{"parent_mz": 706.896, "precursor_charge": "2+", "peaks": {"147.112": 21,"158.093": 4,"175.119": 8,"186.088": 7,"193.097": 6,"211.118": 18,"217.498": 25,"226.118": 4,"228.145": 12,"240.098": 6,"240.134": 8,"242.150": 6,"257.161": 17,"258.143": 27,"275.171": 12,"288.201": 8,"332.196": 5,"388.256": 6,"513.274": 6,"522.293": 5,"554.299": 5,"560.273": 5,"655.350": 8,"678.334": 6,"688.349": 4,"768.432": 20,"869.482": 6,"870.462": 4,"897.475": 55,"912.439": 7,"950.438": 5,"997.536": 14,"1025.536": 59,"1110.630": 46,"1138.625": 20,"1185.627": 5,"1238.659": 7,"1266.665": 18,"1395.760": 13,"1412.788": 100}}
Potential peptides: {"ARPQTTLEQLQK": "almost certain, 99%"}
Chemical formula: C60H105N19O20 | Calculated mass: 1411.7783 Da | Intensity explained: 71% | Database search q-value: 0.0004 | Order taken from the database: A1-R2, P3-T5
Annotation: 1412.788 is prec | 1025.536 is b(9) | 897.475 is b(8) | 258.143 is y(2)-NH3 | 147.112 is y(1) | 768.432 is b(7) | 1138.625 is b(10) | 1266.665 is b(11) | 211.118 is b(2)-NH3 | 257.161 is y(2)-H2O | 997.536 is a(9) | 228.145 is b(2) | 275.171 is y(2) | 655.350 is b(6) | 513.274 is b(9)^2+ | 242.150 is int(QL) | 388.256 is y(3) | 869.482 is a(8) | 554.299 is b(5) | 1185.627 is y(10) | 226.118 is int(PQ)

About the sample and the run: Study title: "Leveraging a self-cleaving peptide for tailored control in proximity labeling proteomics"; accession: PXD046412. Taxonomy: Homo sapiens. Conditions of this sample: material: cells; extract: streptavidin pull-down of biotinylated proteins. Proteolytic enzyme: trypsin. MS used: Q Exactive HF. These are deconvoluted peaks, so an ion of higher charge, the precursor included, can appear at its 1+ m/z.